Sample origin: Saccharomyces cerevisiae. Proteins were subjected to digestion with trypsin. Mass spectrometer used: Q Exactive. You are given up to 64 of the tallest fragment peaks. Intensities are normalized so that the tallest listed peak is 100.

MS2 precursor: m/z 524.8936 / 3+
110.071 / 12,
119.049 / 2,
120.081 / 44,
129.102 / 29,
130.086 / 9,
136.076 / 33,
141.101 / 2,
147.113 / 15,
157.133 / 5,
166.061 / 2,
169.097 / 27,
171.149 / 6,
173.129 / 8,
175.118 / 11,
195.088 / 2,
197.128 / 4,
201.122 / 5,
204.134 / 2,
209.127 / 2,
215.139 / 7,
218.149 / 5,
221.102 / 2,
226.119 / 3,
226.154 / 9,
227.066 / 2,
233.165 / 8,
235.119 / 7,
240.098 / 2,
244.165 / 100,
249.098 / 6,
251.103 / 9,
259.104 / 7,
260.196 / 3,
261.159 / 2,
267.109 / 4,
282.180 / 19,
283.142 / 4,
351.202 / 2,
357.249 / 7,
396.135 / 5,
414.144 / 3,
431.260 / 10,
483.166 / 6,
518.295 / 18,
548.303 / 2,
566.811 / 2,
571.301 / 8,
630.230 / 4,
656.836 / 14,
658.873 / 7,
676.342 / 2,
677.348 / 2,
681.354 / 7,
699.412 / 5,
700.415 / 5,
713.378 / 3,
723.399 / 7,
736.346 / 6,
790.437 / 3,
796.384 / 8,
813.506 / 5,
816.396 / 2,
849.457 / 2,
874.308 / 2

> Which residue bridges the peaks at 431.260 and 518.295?
The observed gap, 87.035, agrees with the residue mass of serine (S), 87.032.

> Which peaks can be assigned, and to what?
y1 +K: 147.113
y2 +L: 260.196
y4 +GN: 431.260
y5 +S: 518.295
y6 +Y: 681.354
y7 +D: 796.384
b2 +EH: 267.109
b3 +M(+15.99): 414.144
y1-H2O: 129.102
y1-NH3: 130.086
b2-H2O: 249.098
b3-H2O: 396.135
b4-H2O: 483.166
b5-H2O: 630.230
b7-H2O: 874.308
internal SGN: 259.104
immonium H: 110.071
immonium F: 120.081
immonium Y: 136.076

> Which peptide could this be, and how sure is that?
EHM(+15.99)SFEDYSGNLK
Match confidence: 0.99

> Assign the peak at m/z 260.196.
The peak at m/z 260.196 belongs to y2, i.e. the last 2 residues (LK), charge 1+.